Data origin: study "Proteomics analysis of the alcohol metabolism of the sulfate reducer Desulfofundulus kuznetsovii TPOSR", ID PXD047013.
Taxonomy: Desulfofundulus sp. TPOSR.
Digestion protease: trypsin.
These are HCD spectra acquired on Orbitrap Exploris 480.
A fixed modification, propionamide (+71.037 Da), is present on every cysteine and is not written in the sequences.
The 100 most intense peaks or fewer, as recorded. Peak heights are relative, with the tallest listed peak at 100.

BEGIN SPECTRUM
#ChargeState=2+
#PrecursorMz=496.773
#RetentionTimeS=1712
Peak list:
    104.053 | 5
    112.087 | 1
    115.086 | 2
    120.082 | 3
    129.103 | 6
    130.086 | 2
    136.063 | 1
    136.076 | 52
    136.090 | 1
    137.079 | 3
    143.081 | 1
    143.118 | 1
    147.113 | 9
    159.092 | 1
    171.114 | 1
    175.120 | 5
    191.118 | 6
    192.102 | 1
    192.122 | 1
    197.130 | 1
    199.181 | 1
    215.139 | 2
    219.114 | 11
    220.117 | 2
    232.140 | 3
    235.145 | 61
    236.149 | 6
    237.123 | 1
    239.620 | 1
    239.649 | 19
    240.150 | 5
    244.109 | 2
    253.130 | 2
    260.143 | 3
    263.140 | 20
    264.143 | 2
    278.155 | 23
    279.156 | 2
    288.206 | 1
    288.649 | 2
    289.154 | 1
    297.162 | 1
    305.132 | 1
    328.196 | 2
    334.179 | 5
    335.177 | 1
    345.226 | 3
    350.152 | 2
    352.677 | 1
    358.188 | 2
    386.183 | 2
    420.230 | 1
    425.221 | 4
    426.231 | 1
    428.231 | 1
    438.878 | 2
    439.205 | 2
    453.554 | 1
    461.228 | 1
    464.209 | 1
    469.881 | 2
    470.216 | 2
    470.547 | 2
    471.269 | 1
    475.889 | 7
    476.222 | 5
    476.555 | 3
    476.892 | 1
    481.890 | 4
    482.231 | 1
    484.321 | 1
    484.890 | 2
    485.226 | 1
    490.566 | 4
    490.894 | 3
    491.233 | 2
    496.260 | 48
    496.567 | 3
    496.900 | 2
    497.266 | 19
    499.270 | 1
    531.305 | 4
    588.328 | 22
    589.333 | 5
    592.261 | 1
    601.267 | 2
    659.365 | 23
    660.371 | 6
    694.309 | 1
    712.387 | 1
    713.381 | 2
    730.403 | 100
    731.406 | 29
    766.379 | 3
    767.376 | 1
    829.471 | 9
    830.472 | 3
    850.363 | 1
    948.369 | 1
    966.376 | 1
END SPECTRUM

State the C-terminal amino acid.
R, that is, arginine.

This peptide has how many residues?
Peptide length = 9 residues.

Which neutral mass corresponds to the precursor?
Multiplying (m/z − 1.00728) by 2 gives a neutral mass of 991.531 Da.

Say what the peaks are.
y1 = 175.12, y2 = 232.14, y3 = 345.23, y4 = 531.31, y5 = 588.33, y6 = 659.37, y7 = 730.40, y8 = 829.47, b2 = 263.14, b3 = 334.18, y3-NH3 = 328.20, y7-NH3 = 713.38, a2 = 235.15, AA-CO internal = 115.09, AA internal = 143.08, VA-CO internal = 143.12, VA internal = 171.11, GW internal = 244.11, AAGW internal = 386.18, AGWL internal = 428.23, immonium R-NH3 = 112.09, immonium Y = 136.08, immonium W = 159.09, immonium Y M+1 = 137.08, a2 M+1 = 236.15, b2 M+1 = 264.14, y5 M+1 = 589.33, y6 M+1 = 660.37, y7 M+1 = 731.41, y8 M+1 = 830.47

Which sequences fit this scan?
YVAAGWLGR 0.99

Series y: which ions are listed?
y1, y2, y3, y4, y5, y6, y7 and y8.

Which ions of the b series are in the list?
b2 and b3.

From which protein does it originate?
3-hydroxybutyryl-CoA dehydrogenase (GFC01_17415, A0A6N7IV87, Desulfofundulus thermobenzoicus), residues 265 to 273; it is shared, with other genes numbering 1.

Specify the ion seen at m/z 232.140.
m/z 232.140 = y2; the last 2 residues (GR), charge 1+.